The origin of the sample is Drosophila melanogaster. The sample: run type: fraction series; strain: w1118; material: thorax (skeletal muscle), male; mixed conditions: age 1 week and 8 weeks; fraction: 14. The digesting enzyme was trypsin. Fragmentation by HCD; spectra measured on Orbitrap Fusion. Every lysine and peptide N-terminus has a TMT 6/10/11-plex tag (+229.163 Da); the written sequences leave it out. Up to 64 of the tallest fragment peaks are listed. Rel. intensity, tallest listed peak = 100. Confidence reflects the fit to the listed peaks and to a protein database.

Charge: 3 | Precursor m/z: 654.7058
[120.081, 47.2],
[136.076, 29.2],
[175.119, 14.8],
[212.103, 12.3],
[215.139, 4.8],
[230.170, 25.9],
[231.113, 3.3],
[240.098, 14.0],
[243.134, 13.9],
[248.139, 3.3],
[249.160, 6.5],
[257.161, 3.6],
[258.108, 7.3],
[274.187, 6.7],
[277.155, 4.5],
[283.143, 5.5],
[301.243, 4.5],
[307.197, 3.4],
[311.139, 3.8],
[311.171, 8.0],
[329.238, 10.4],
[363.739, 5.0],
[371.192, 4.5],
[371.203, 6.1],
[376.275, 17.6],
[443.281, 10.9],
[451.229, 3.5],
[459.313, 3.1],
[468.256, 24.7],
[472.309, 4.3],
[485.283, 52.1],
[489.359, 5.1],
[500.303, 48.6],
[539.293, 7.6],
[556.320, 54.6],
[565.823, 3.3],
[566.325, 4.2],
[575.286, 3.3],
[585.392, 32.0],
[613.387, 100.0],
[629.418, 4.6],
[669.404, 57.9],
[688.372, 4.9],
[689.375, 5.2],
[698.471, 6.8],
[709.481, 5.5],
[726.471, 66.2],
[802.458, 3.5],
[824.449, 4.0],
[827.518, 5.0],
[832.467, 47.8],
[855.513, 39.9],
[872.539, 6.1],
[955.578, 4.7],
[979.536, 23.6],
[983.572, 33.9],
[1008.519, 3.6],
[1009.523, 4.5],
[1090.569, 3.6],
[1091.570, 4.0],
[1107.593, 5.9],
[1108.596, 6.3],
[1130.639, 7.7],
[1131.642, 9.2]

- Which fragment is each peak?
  {"175.12": "y(1)", "274.19": "y(2)", "485.28": "y(4)", "556.32": "y(5)", "669.40": "y(6)", "832.47": "y(7)", "979.54": "y(8)", "1107.59": "y(9)", "329.24": "b(1)", "443.28": "b(2)", "500.30": "b(3)", "613.39": "b(4)", "726.47": "b(5)", "855.51": "b(6)", "983.57": "b(7)", "1130.64": "b(8)", "257.16": "y(2)-NH3", "371.20": "y(3)-NH3", "468.26": "y(4)-NH3", "539.29": "y(5)-NH3", "1090.57": "y(9)-NH3", "301.24": "a(1)", "472.31": "a(3)", "585.39": "a(4)", "698.47": "a(5)", "827.52": "a(6)", "955.58": "a(7)", "212.10": "internal PN", "215.14": "internal LE-CO", "240.10": "internal EQ-H2O", "243.13": "internal LE", "249.16": "internal YL-CO", "258.11": "internal EQ", "277.16": "internal YL", "283.14": "internal FY-CO", "311.14": "internal FY", "311.17": "internal PNV", "371.19": "internal LEQ", "120.08": "Imm-F", "136.08": "Imm-Y", "230.17": "whole tag", "1091.57": "y(9)-NH3 isotope", "1108.60": "y(9) isotope", "1131.64": "b(8) isotope"}

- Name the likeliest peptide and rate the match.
  VNGILEQFYLAPNVR
Probability correct: 99%

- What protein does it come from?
  rRNA biogenesis protein RRP5 (Rrp5, Q9VC94), residues 471 to 485.